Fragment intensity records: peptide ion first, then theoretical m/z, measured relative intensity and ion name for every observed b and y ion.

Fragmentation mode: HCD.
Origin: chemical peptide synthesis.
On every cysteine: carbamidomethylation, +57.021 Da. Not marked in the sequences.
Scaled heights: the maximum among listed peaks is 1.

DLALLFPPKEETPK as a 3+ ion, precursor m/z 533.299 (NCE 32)
147.113  0.07 "y1"
229.118  0.53 "b2"
244.166  0.18 "y2"
300.155  0.22 "b3"
345.213  0.04 "y3"
413.239  0.04 "b4"
414.727  0.09 "y7^2+"
463.253  1.00 "y8^2+"
474.256  0.03 "y4"
536.787  0.24 "y9^2+"
593.329  0.07 "y10^2+"
603.298  0.03 "y5"
649.871  0.13 "y11^2+"
685.390  0.31 "y12^2+"
731.393  0.03 "y6"
828.446  0.26 "y7"
925.499  0.82 "y8"
1072.567  0.13 "y9"
1185.651  0.03 "y10"

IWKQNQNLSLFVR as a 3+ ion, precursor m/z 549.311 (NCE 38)
175.119  0.39 "y1"
274.187  0.11 "y2"
300.171  0.13 "b2"
421.256  0.34 "y3"
534.340  0.37 "y4"
556.324  0.03 "b4"
621.372  1.00 "y5"
670.367  0.01 "b5"
673.881  0.14 "y11^2+"
734.456  0.31 "y6"
766.920  0.04 "y12^2+"
798.426  0.03 "b6"
848.499  0.26 "y7"
912.469  0.03 "b7"
976.557  0.09 "y8"
1090.600  0.22 "y9"
1218.659  0.20 "y10"

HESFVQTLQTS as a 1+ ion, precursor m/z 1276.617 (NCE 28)
267.109  0.25 "b2"
335.156  0.04 "y3"
354.141  0.09 "b3"
501.209  0.31 "b4"
600.278  0.84 "b5"
677.346  0.12 "y6"
728.336  0.71 "b6"
776.415  0.05 "y7"
829.384  0.58 "b7"
942.468  1.00 "b8"
1010.515  0.05 "y9"
1070.526  0.92 "b9"
1171.574  0.47 "b10"

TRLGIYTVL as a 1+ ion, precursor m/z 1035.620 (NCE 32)
231.170  0.24 "y2"
258.156  0.71 "b2"
371.240  0.16 "b3"
428.262  0.18 "b4"
495.281  0.18 "y4"
541.346  0.37 "b5"
704.409  0.33 "b6"
805.457  0.59 "b7"
904.525  1.00 "b8"
934.572  0.49 "y8"

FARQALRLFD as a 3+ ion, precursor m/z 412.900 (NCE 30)
134.045  0.16 "y1"
219.113  0.03 "b2"
252.140  0.02 "b4^2+"
281.113  0.05 "y2"
375.214  0.03 "b3"
422.251  0.47 "b7^2+"
478.793  0.20 "b8^2+"
503.272  0.03 "b4"
509.793  0.19 "y8^2+"
545.312  1.00 "y9^2+"
550.298  0.12 "y4"
552.327  0.12 "b9^2+"
574.310  0.05 "b5"
663.382  0.09 "y5"
687.394  0.02 "b6"
734.420  0.04 "y6"
862.478  0.02 "y7"

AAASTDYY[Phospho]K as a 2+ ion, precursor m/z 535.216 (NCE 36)
143.081  1.00 "b2"
147.113  0.07 "y1"
214.119  0.19 "b3"
301.151  0.02 "b4"
385.144  0.02 "y5^2+"
390.142  0.73 "y2"
428.660  0.01 "y6^2+"
553.206  0.56 "y3"
668.233  0.41 "y4"
769.280  0.36 "y5"
856.312  0.46 "y6"
927.350  0.34 "y7"
998.387  0.05 "y8"

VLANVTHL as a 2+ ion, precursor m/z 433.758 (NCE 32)
132.102  0.10 "y1"
213.160  0.42 "b2"
269.161  1.00 "y2"
284.197  0.03 "b3"
370.208  0.48 "y3"
384.224  0.02 "y7^2+"
398.240  0.03 "b4"
469.277  0.12 "y4"
583.320  0.26 "y5"
654.357  0.90 "y6"
767.441  0.23 "y7"

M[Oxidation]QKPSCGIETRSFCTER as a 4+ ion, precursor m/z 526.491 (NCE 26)
175.119  0.05 "y1"
276.101  0.03 "b2"
374.659  0.05 "b6^2+"
403.170  0.05 "b7^2+"
404.196  0.01 "b3"
405.209  0.02 "y3"
433.543  0.02 "y10^3+"
452.551  0.01 "y11^3+"
459.712  0.03 "b8^2+"
505.894  0.05 "y12^3+"
524.234  0.02 "b9^2+"
528.748  0.36 "y8^2+"
567.256  0.12 "y14^3+"
588.281  0.06 "b5"
593.269  1.00 "y9^2+"
609.954  0.30 "y15^3+"
649.812  0.20 "y10^2+"
652.640  0.03 "y16^3+"
678.322  0.58 "y11^2+"
748.312  0.01 "b6"
758.338  0.07 "y12^2+"
801.854  0.03 "y13^2+"
805.333  0.08 "b7"
850.380  0.08 "y14^2+"
918.417  0.02 "b8"

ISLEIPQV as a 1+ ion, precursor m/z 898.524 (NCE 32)
201.123  0.07 "b2"
246.145  0.08 "y2"
314.207  0.05 "b3"
343.198  1.00 "y3"
443.250  0.35 "b4"
456.282  0.05 "y4"
556.334  0.03 "b5"

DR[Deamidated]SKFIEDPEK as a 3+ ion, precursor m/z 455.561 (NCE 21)
147.113  0.04 "y1"
187.108  0.03 "y3^2+"
244.621  0.03 "y4^2+"
273.119  0.09 "b2"
309.142  0.03 "y5^2+"
318.161  0.02 "b5^2+"
360.151  0.02 "b3"
365.685  0.05 "y6^2+"
373.208  0.39 "y3"
374.703  0.03 "b6^2+"
439.219  0.07 "y7^2+"
488.235  0.27 "y4"
496.738  0.09 "b8^2+"
503.266  0.04 "y8^2+"
546.782  1.00 "y9^2+"
617.278  0.32 "y5"
635.315  0.09 "b5"
730.362  0.05 "y6"
748.399  0.02 "b6"
877.441  0.05 "b7"

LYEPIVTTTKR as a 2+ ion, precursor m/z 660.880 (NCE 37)
175.119  0.19 "y1"
277.155  0.36 "b2"
303.214  0.03 "y2"
303.682  0.02 "y5^2+"
353.216  0.04 "y6^2+"
404.262  0.05 "y3"
406.197  0.03 "b3"
409.758  0.03 "y7^2+"
458.285  0.16 "y8^2+"
505.309  0.14 "y4"
606.357  0.51 "y5"
705.425  0.60 "y6"
818.509  0.18 "y7"
915.562  1.00 "y8"
1044.605  0.21 "y9"
1207.668  0.04 "y10"

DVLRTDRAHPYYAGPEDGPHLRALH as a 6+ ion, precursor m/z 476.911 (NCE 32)
156.077  0.78 "y1"
215.103  0.01 "b2"
249.486  0.03 "y6^3+"
269.161  0.04 "y2"
281.836  0.07 "y7^3+"
300.844  0.20 "y8^3+"
305.195  0.05 "y5^2+"
339.186  0.01 "y9^3+"
340.198  0.02 "y3"
355.525  0.04 "b9^3+"
373.725  0.20 "y6^2+"
387.876  0.03 "b10^3+"
414.551  0.11 "y11^3+"
422.251  0.17 "y7^2+"
428.735  0.06 "b7^2+"
442.230  0.23 "b11^3+"
450.762  0.38 "y8^2+"
464.254  0.05 "b8^2+"
496.299  0.08 "y4"
496.585  0.22 "b12^3+"
508.275  0.31 "y9^2+"
520.264  0.15 "b13^3+"
532.783  1.00 "b9^2+"
539.271  0.17 "b14^3+"
572.797  0.12 "y10^2+"
581.310  0.07 "b10^2+"
609.383  0.13 "y5"
621.323  0.05 "y11^2+"
649.834  0.08 "y12^2+"
662.841  0.56 "b11^2+"
685.352  0.04 "y13^2+"
700.362  0.05 "b6"
744.373  0.28 "b12^2+"
746.442  0.10 "y6"
766.884  0.01 "y14^2+"
779.892  0.05 "b13^2+"
808.402  0.18 "b14^2+"
900.516  0.02 "y8"
927.501  0.02 "b8"

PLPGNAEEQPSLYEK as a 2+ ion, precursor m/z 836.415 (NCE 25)
147.113  0.02 "y1"
211.144  0.08 "b2"
276.155  0.02 "y2"
439.219  0.03 "y3"
731.346  1.00 "y13^2+"
736.388  0.08 "y6"
787.888  0.06 "y14^2+"
808.384  0.01 "b8"
864.446  0.02 "y7"
936.442  0.02 "b9"
993.489  0.03 "y8"
1122.531  0.03 "y9"
1193.568  0.03 "y10"
1307.611  0.01 "y11"
1364.633  0.03 "y12"
1396.674  0.01 "b13"
1461.686  0.09 "y13"

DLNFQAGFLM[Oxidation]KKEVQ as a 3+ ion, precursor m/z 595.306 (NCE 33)
147.076  0.94 "y1"
229.118  1.00 "b2"
246.145  0.06 "y2"
343.161  0.33 "b3"
490.230  0.06 "b4"
503.282  0.11 "y4"
548.297  0.17 "y9^2+"
583.816  0.28 "y10^2+"
647.845  0.22 "y11^2+"
705.366  0.06 "b12^2+"
721.379  0.22 "y12^2+"
769.887  0.17 "b13^2+"
778.413  0.33 "y6"
1095.587  0.06 "y9"